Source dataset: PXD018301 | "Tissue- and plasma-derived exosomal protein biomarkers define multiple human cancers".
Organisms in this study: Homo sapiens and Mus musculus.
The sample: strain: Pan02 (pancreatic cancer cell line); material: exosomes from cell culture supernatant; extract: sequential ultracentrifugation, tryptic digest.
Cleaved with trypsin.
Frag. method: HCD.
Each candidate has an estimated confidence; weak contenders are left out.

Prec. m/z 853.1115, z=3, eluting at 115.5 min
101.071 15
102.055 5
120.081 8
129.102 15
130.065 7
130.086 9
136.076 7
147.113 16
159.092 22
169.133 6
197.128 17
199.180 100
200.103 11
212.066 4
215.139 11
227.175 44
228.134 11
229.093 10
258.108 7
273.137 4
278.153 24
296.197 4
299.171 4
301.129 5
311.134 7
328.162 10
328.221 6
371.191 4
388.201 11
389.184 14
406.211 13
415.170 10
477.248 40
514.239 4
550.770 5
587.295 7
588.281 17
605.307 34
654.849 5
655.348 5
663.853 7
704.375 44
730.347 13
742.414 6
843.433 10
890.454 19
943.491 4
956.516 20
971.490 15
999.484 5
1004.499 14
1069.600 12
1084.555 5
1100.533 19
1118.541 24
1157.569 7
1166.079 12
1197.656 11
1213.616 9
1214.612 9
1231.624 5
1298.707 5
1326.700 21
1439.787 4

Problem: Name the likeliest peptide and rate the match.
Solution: ILTGNSRVDLQEINNWVQAQMK
Confidence: very high
Also possible: none

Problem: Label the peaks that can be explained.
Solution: 147.113: y1, 278.153: y2, 406.211: y3, 477.248: y4, 605.307: y5, 704.375: y6, 890.454: y7, 1004.499: y8, 1118.541: y9, 1231.624: y10, 1166.079: y20²⁺, 227.175: b2, 328.221: b3, 742.414: b7, 956.516: b9, 1069.600: b10, 1197.656: b11, 1326.700: b12, 663.853: b12²⁺, 1439.787: b13, 129.102: y1-H2O, 130.086: y1-NH3, 388.201: y3-H2O, 389.184: y3-NH3, 588.281: y5-NH3, 1157.569: y20-NH3²⁺, 1213.616: y21-H2O²⁺, 654.849: b12-H2O²⁺, 199.180: a2, 1298.707: a12, 197.128: internal LT-H2O, 200.103: internal QA, 215.139: internal LT, 228.134: internal IN, 229.093: internal NN, 258.108: internal QE, 273.137: internal NW-CO, 299.171: internal VQA, 301.129: internal NW, 328.162: internal QAQ, 371.191: internal LQE, 415.170: internal NNW, 514.239: internal NNWV, 101.071: Q immonium, 102.055: E immonium, 159.092: W immonium, 655.348: b12-H2O²⁺ 13C

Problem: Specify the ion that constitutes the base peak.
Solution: It is a2 at m/z 199.180: the first 2 residues (IL), charge 1+, minus CO.